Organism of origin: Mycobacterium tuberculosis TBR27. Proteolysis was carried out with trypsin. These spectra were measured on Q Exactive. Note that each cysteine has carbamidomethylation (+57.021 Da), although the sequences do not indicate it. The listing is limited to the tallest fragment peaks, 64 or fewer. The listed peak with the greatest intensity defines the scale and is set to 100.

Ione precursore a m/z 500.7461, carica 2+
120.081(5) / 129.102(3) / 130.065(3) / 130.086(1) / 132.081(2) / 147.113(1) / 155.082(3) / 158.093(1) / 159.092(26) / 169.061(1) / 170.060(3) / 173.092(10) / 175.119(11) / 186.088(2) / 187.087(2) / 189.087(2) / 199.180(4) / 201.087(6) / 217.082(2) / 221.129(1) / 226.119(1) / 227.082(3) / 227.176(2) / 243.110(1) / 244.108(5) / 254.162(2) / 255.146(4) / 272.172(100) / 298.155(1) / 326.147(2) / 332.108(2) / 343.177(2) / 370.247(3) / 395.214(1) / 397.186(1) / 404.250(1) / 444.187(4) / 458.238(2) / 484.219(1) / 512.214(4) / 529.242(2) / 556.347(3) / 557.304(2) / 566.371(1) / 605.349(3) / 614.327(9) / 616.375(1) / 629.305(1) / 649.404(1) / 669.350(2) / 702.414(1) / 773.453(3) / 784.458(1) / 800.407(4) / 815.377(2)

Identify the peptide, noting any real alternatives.
1. AEWGVADPR | 99%

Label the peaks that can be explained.
158.093  y1-NH3
159.092  imm(W)
173.092  a2
175.119  y1
201.087  b2
244.108  internal WG
254.162  y2-H2O
255.146  y2-NH3
272.172  y2
343.177  internal WGV
444.187  b4
458.238  y4
557.304  y5
614.327  y6
800.407  y7

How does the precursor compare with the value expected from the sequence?
Using the theoretical m/z of 500.7460, one obtains an error of +0.3 ppm.

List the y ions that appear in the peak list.
y1, y2, y4, y5, y6 and y7.

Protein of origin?
2,4-dienoyl-CoA reductase [NADPH] (fadH_1, A0A045IZA6), residues 531 to 539.

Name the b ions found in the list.
b2 and b4.